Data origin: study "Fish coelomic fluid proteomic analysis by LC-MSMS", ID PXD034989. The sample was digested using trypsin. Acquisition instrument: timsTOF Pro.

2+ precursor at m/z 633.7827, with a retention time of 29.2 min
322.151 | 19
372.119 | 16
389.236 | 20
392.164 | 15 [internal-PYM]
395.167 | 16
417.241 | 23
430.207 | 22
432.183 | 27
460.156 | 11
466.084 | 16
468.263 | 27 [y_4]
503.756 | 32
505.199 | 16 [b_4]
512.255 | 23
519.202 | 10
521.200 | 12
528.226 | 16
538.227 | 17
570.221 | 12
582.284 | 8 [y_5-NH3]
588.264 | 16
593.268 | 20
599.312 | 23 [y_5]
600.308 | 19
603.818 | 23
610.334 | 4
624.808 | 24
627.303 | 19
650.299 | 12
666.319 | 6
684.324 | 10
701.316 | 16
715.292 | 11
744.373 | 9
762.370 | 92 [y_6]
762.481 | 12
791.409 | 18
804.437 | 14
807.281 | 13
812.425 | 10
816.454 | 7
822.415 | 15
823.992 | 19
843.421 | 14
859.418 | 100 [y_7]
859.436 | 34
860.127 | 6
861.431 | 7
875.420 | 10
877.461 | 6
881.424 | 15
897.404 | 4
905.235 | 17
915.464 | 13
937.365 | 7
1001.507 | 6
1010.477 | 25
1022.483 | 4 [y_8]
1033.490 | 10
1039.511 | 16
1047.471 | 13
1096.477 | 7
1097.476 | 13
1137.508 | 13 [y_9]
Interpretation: EDYPYMHGVR
Certainty: near certain
Molecular formula: C56H79N15O17S | Precursor mass error: +0.7 ppm | Intensity explained: 27% | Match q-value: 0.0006 | Stretches of unproven order: H7-R10